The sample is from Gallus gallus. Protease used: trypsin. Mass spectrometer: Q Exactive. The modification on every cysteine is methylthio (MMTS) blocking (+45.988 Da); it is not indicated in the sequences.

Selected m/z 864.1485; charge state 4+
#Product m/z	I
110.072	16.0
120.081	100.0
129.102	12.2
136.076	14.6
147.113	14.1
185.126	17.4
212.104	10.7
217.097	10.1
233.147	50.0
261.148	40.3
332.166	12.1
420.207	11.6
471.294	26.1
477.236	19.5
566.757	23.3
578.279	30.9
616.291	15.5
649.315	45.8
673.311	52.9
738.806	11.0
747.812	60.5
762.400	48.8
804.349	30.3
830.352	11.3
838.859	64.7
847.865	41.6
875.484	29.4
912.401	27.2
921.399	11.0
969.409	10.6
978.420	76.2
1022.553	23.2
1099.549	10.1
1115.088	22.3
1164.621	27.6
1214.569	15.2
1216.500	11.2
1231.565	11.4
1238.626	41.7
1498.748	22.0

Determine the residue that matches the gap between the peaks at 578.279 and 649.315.
The match is alanine (A): gap 71.036, residue mass 71.037.

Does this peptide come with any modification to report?
Negative.

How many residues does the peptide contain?
Residue count: 32.

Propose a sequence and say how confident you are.
PSHSVDAHTAEVNCLSFNPYSEFILATGSADK - 99%

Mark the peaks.
110.072 = imm H; 120.081 = imm F; 129.102 = y1-H2O; 136.076 = imm Y; 147.113 = y1; 212.104 = internal NP; 420.207 = y4; 477.236 = y5; 566.757 = b11²⁺; 578.279 = y6; 616.291 = b12²⁺; 649.315 = y7; 673.311 = b13²⁺; 738.806 = b14-H2O²⁺; 747.812 = b14²⁺; 762.400 = y8; 804.349 = b15²⁺; 838.859 = b16-H2O²⁺; 847.865 = b16²⁺; 875.484 = y9; 912.401 = b17-H2O²⁺; 921.399 = b17²⁺; 969.409 = b18-H2O²⁺; 978.420 = b18²⁺; 1022.553 = y10; 1216.500 = b22²⁺; 1231.565 = b12; 1238.626 = y12; 1498.748 = y14

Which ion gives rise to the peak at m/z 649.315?
The ion y7 gives the peak at m/z 649.315; it corresponds to the last 7 residues (ATGSADK), charge 1+.